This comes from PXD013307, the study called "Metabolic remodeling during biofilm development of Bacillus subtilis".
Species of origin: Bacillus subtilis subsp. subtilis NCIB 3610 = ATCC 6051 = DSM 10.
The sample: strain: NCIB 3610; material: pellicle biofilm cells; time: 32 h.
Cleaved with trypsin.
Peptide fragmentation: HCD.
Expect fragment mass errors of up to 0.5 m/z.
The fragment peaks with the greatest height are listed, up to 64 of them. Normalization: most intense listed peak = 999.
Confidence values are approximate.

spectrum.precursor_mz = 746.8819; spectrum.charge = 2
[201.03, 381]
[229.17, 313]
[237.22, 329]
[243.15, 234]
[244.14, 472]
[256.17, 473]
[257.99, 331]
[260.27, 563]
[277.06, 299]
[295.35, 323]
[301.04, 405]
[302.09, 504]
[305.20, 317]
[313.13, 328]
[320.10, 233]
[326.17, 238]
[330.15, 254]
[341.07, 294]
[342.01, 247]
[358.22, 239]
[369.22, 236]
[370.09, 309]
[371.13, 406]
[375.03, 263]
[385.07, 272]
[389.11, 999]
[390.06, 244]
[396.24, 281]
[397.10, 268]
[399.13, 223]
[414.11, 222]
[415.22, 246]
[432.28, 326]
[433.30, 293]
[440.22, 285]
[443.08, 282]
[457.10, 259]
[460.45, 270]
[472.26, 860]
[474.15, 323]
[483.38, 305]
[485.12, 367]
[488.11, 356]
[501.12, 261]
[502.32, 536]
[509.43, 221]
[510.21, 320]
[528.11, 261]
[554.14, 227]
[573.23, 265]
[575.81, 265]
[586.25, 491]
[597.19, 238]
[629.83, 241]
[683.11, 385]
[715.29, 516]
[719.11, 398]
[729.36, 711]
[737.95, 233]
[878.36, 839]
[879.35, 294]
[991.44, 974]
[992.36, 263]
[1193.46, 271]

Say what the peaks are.
y2-NH3	243.15
b3-H2O	256.17
y2	260.27
y6++ or y3-NH3	358.22
b4-H2O	371.13
y3	375.03
b4	389.11
b4 isotope	390.06
y4	472.26
b5	502.32
y5	586.25
b6-H2O	597.19
y6	715.29
precursor-H2O++	737.95
y7	878.36
y7 isotope	879.35
y8	991.44
y8 isotope	992.36

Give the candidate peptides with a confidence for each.
SSVDILYENPDIK
How sure: almost certain, 99%

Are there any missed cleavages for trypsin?
Missed sites: 0.